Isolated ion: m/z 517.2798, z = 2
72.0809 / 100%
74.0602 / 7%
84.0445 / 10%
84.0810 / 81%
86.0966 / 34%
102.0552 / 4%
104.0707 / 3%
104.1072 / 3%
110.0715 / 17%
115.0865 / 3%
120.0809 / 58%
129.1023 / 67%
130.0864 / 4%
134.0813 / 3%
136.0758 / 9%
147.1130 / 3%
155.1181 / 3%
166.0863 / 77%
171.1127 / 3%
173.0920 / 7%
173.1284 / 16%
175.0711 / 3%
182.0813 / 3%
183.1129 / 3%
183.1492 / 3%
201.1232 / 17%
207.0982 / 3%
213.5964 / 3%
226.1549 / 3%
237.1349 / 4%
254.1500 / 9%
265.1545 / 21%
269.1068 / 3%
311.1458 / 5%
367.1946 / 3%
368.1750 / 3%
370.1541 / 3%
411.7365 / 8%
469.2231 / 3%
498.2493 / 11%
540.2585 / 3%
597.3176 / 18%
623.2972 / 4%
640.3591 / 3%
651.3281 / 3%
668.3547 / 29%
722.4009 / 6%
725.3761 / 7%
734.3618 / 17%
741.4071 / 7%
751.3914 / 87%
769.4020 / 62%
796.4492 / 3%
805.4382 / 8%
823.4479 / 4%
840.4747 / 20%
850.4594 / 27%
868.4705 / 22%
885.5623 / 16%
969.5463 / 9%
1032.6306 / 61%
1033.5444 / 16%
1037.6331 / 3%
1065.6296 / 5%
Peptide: KTMHVATVF
How sure: 99%
Molecular formula: C47H76N12O12S | Precursor mass error: +2.3 ppm | Share of listed intensity explained: 69% | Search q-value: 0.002 | Protein match: Protein HEG homolog 1 (HEG1, Q9ULI3) | Location: 327-335 | Order not fixed by the main ion series: K1-H4
Fragment ions: immonium V at 72.0809, immonium T at 74.0602, immonium K-NH3 at 84.0810, immonium H at 110.0715, immonium F at 120.0809, y1 at 166.0863, internal-VA at 171.1127, internal-AT at 173.0920, internal-TV-CO at 173.1284, internal-TV-H2O at 183.1129, internal-TV at 201.1232, internal-HV at 237.1349, y2 at 265.1545, internal-MH at 269.1068, internal-MHV at 368.1750, internal-TMH at 370.1541, internal-TMHV at 469.2231, b4 at 498.2493, b5 at 597.3176, a6 at 640.3591, b6-NH3 at 651.3281, b6 at 668.3547, a7 at 741.4071, b7-H2O at 751.3914, b7 at 769.4020, a8 at 840.4747, b8-H2O at 850.4594, b8 at 868.4705, precursor at 1033.5444

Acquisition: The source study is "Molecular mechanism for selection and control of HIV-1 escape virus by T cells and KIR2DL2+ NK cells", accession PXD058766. The study covers Homo sapiens and Human immunodeficiency virus 1. Digestion protocol: none (no protease). The mass spectrometer was Q Exactive HF.